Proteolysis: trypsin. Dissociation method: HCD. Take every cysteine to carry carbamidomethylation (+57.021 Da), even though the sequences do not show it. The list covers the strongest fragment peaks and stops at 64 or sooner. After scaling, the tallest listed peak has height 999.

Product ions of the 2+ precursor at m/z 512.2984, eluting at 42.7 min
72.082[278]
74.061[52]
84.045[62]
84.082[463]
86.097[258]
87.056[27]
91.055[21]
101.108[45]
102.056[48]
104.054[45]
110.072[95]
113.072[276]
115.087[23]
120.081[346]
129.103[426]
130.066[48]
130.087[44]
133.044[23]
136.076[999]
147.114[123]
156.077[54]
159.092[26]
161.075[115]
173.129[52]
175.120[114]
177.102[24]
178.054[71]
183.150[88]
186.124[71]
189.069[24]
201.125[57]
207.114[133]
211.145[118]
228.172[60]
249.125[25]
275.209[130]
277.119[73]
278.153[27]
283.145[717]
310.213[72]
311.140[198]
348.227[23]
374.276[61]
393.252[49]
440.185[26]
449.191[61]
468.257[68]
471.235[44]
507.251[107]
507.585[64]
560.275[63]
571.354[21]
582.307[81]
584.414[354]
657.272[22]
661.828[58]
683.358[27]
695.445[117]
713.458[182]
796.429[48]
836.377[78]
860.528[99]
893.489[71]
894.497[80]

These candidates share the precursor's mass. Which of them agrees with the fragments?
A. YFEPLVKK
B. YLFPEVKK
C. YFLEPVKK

The peptide is YFEPLVKK (A). b and y ions matched in the spectrum: 8 for A, 4 for B and 6 for C.

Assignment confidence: 0.99
Ion assignments:
imm(V)	72.082
imm(E-H2O)	84.045
imm(K-NH3)	84.082
imm(L/I)	86.097
imm(K)	101.108
imm(E)	102.056
imm(F)	120.081
y1-H2O	129.103
y1-NH3	130.087
imm(Y)	136.076
y1	147.114
int(PL-CO)	183.150
int(PL)	211.145
int(VK)	228.172
int(FE-CO)	249.125
y2	275.209
int(FE)	277.119
a2	283.145
int(PLV)	310.213
b2	311.140
y6-H2O++	348.227
y3	374.276
b3	440.185
y5	584.414
y6-H2O	695.445
y6	713.458
y7	860.528